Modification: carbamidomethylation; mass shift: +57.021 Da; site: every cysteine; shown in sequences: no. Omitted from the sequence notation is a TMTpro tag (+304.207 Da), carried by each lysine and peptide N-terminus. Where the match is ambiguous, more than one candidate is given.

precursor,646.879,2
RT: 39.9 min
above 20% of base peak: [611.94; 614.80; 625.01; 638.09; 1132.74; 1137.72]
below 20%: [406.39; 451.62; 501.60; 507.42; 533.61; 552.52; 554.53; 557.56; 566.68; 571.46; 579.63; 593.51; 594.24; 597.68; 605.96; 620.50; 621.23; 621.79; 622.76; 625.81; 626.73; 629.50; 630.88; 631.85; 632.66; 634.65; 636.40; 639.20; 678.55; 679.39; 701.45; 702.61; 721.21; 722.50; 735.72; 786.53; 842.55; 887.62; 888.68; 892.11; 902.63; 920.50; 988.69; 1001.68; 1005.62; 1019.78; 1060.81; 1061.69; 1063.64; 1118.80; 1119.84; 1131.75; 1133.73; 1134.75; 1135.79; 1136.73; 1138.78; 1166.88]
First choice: TTNTPTVVR (strong, 90%)
Calculated mass: 1291.7421 Da
Backbone bonds with an ion: 6 of 8
Source protein: Host cell factor 1 (Hcfc1, Q61191)
Residues the ladder does not order: N3-T4, P5-T6
Explained peaks: 638.09 prec-H2O^2+, 722.50 b4, 1118.80 b8, 887.62 y8, 1119.84 b8 13C, 406.39 b1, 1019.78 b7, 571.46 y5, 920.50 b6, 902.63 b6-H2O, 786.53 y7, 593.51 a3, 507.42 b2, 1001.68 b7-H2O, 888.68 y8 13C

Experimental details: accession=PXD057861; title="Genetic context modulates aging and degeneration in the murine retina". Sampled organism(s): Mus musculus. Half retinas extracted in methanol:acetonitrile:water, protein pellets resolubilized, reduced, alkylated, trypsin digested, C18 cleaned, TMTpro 16-plex labelled with pooled carrier; nanoLC 180 min on Orbitrap Eclipse with FAIMS, SPS MS3 real-time search, positive mode. Proteolysis: trypsin. The measurements used Orbitrap Eclipse as the mass spectrometer and CID for fragmentation. Fragments were measured at unit resolution, so match them within 0.5 m/z.